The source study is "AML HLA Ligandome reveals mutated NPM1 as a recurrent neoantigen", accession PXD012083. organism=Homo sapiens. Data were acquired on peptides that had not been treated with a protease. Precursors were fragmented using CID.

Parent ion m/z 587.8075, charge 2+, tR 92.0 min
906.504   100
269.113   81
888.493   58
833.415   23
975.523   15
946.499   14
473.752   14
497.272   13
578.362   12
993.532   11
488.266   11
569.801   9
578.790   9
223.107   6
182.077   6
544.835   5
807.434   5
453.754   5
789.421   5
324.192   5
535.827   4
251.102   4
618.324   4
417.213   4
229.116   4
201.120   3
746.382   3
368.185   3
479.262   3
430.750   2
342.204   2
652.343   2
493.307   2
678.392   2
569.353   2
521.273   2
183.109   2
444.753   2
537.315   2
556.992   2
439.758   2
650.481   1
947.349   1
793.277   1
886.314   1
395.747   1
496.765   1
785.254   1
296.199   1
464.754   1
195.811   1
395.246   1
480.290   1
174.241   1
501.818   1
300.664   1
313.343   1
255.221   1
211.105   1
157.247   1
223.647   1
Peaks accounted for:
  906.504 b8
  269.113 y2
  888.493 b8-H2O
  833.415 y7
  975.523 b9-H2O
  946.499 y8
  473.752 y8 2+
  497.272 b9 2+
  993.532 b9
  488.266 b9-H2O 2+
  807.434 b7
  453.754 b8 2+
  789.421 b7-H2O
  324.192 b3-H2O
  251.102 y2-H2O
  618.324 y5
  417.213 y7 2+
  229.116 b2
  201.120 a2
  746.382 y6
  368.185 y3
  342.204 b3
  444.753 b8-H2O 2+
  300.664 y5-H2O 2+
  211.105 b2-H2O
Proposed sequence: EVISQHLVSY, 0.99
Modifications: none
Monoisotopic mass: 1173.6030 Da
Error: -2.2 ppm
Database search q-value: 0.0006
Protein match: Nucleoprotein TPR (TPR, P12270)
Position in protein: 531-540
Neutral mass: 1173.600 Da